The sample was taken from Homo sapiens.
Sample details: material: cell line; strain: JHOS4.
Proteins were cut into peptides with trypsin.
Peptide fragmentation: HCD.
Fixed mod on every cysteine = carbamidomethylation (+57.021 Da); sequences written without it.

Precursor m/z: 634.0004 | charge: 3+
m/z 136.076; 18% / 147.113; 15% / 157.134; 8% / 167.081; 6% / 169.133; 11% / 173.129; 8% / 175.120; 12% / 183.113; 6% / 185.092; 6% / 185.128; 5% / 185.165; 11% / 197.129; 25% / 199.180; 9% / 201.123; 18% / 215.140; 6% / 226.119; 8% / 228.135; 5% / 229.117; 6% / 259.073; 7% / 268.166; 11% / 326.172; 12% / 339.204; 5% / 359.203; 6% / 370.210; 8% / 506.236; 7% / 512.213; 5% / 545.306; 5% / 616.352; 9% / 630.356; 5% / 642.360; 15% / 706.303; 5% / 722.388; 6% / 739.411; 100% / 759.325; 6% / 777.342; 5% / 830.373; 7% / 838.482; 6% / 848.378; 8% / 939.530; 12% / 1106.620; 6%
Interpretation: EM(+15.99)ASLSAAAITVPPSVPSR - near certain
Molecular formula: C81H138N22O28S
Precursor error: +1.2 ppm
Explained intensity: 70%
Backbone bonds with an ion: 10 of 18
Source protein: Protein diaphanous homolog 1 (DIAPH1, O60610)
Protein positions: 561-579
Taxon: Homo sapiens
Residues whose order the peaks leave open: E1-A7, S15-V16, P17-S18
Identified fragments: 157.134 int AI-CO, 167.081 int PS-H2O, 169.133 int VP-CO, 173.129 int SL-CO, 175.120 y1+, 183.113 int SL-H2O, 185.092 int PS, 185.128 int AI, 197.129 int VP, 201.123 int SL, 215.140 int IT, 259.073 b2-H2O+, 359.203 y3+, 370.210 y7++, 545.306 y5+, 642.360 y6+, 706.303 b7+, 722.388 y7-NH3+, 739.411 y7+, 777.342 b8+, 830.373 b9-H2O+, 838.482 y8+, 848.378 b9+, 939.530 y9+, 1106.620 y11-NH3+